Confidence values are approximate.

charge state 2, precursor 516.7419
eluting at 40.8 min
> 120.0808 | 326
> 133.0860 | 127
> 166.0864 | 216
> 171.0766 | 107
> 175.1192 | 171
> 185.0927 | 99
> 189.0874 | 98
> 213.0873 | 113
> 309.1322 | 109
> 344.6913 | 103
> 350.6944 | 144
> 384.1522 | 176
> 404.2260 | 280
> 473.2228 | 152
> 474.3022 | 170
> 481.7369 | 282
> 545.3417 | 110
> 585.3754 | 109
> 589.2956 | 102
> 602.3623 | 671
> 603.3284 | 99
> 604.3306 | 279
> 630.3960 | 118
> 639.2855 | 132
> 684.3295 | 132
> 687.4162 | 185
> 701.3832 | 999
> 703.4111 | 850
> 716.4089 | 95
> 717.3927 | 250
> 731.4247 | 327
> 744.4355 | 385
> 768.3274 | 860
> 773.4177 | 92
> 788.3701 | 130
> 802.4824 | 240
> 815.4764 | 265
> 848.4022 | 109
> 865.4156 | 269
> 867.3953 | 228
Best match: THNTANEVF
Certainty: 90%
Mods: none; Chemical formula: C44H65N13O16; Share of listed intensity explained: 18%; Backbone bonds with an ion: 3 of 8; Protein match: BTB/POZ domain-containing protein 9 (BTBD9, Q96Q07); Location: 541-549; Protein's organism: Homo sapiens; Measured neutral mass: 1031.469 Da; Order taken from the database: T1-N6
Peak identities: 166.0864 [y1], 639.2855 [b6], 768.3274 [b7], 867.3953 [b8], 120.0808 [F immonium]

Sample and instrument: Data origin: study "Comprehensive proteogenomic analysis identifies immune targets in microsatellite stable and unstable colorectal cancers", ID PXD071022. Sample: Homo sapiens. Recorded for this sample: material: primary tumor tissue (colon); clinical group: colorectal adenocarcinoma; extract: HLA class I peptides (W6/32 immunoprecipitation). The spectra come from peptides that were not subjected to protease digestion. Note that the instrument was Orbitrap Ascend.